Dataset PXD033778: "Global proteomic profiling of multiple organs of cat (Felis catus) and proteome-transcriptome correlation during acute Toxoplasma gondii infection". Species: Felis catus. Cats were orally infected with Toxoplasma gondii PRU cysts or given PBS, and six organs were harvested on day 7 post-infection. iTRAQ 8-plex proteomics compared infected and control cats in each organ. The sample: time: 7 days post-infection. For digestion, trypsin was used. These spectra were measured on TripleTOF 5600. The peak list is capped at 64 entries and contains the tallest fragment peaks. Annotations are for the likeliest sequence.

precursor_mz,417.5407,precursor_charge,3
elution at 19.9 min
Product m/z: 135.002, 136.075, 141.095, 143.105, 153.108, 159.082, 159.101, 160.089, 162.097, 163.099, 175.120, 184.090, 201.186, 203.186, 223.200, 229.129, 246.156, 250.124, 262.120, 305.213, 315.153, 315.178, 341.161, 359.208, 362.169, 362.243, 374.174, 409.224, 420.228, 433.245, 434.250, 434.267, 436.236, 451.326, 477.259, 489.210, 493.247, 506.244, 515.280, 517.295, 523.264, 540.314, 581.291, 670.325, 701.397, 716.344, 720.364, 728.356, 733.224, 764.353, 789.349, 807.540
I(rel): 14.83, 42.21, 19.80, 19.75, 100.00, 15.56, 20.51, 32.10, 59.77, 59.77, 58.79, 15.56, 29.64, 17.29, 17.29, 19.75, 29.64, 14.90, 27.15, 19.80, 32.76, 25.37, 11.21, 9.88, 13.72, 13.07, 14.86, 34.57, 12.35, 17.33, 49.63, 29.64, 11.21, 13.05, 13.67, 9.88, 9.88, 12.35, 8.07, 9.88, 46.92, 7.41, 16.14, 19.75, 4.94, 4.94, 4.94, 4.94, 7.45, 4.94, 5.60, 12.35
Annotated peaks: 136.075 is immonium Y, 175.120 is y1, 229.129 is y2-NH3, 246.156 is y2, 305.213 is tag ion, 409.224 is y3, 434.250 is b1, 506.244 is y4-NH3, 517.295 is b2-CH4SO, 523.264 is y4, 581.291 is b2, 670.325 is y5, 728.356 is b3
Likeliest peptide: [+304.2054]-EM[+15.9949]FNYAR (99%)
Molecular formula: C48[13C]7H83N14[15N]O16S
Mass error: -5.2 ppm
Share of listed intensity explained: 32%
Bonds covered: 6 of 6
Source protein: AAA+ ATPase domain-containing protein (PSMC6, A0ABI7WR53)
Position in protein: 253-259
Taxon: Felis catus
Neutral mass: 1249.600 Da
Residues whose order the peaks leave open: none